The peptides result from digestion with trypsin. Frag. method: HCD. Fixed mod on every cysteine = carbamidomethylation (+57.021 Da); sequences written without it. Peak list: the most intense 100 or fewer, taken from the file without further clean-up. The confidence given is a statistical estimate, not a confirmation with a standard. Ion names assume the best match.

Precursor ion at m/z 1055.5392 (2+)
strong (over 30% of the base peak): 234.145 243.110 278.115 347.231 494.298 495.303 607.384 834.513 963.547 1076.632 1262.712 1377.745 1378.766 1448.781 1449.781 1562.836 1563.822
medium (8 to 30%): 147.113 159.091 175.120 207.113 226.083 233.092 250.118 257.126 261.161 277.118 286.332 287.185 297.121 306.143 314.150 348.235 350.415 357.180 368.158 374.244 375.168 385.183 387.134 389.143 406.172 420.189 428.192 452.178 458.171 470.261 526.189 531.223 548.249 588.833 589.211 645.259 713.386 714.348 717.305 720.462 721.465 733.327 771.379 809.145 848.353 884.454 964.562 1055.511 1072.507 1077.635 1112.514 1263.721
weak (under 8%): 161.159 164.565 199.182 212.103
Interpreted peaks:
147.113	y1
234.145	y2
347.231	y3
494.298	y4
607.384	y5
720.462	y6
834.513	y7
963.547	y8
1076.632	y9
1262.712	y10
1377.745	y11
1448.781	y12
1562.836	y13
306.143	b3
420.189	b4
548.249	b5
733.327	b7
848.353	b8
531.223	b5-NH3
645.259	b6-NH3
243.110	internal-NQ
250.118	internal-YN-CO
261.161	internal-LF
278.115	internal-YN
357.180	internal-IEN
374.244	internal-LLF
406.172	internal-YNQ
428.192	internal-NQNA
470.261	internal-IENL
159.091	imm(W)
348.235	y3 isotope
495.303	y4 isotope
721.465	y6 isotope
1077.635	y9 isotope
1263.721	y10 isotope
1449.781	y12 isotope
Interpretation: AAYNQNADWIENLLFLSK, 0.99
Mods: none
Error: +5.1 ppm
Intensity explained: 68%
Stretches of unproven order: A1-Y3